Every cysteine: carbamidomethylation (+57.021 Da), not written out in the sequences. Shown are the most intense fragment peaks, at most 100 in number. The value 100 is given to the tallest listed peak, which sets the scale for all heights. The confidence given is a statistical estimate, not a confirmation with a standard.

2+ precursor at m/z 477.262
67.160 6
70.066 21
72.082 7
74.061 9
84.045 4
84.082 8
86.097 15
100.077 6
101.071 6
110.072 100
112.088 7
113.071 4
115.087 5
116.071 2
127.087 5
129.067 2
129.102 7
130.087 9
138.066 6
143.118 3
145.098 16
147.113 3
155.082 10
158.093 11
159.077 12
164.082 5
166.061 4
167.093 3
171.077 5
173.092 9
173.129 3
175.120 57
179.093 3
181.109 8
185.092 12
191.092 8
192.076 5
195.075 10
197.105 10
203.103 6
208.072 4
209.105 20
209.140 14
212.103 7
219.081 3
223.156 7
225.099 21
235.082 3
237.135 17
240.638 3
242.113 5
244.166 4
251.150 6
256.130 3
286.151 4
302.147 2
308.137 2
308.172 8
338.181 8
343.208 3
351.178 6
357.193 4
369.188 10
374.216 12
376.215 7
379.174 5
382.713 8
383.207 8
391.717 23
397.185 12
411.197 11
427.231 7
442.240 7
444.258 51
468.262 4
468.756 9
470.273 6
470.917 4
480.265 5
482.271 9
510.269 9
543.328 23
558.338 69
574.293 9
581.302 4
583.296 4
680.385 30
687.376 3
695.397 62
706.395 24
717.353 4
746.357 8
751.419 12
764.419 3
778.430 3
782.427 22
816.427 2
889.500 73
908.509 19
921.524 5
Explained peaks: [(70.066, "immonium P"), (72.082, "immonium V"), (74.061, "a1"), (110.072, "immonium H"), (112.088, "immonium R-17"), (158.093, "y1-17"), (175.120, "y1"), (185.092, "b2-18"), (203.103, "b2"), (256.130, "b3-18"), (308.172, "int. AHV"), (376.215, "y7^2"), (383.207, "a4"), (411.197, "b4"), (427.231, "y4-17"), (444.258, "y4"), (468.262, "p-18^2"), (468.756, "p-17^2"), (482.271, "a5"), (510.269, "b5"), (543.328, "y5"), (680.385, "y6"), (751.419, "y7")]
Hits: {"TTAHVPTAR": 0.98}
PTMs: none
Molecular formula: C40H68N14O13
Calculated monoisotopic mass: 952.5090 Da
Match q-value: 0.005
Taxon: Streptomyces rimosus
Order not shown by the fragments: P6-A8

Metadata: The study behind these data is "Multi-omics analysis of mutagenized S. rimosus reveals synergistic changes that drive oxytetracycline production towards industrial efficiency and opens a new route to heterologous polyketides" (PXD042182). Sample from Streptomyces rimosus subsp. rimosus. Peptides were generated by digestion with trypsin. Spectra were acquired on Q Exactive HF. Fragment m/z values are singly charged equivalents where a charge could be assigned, and as recorded otherwise.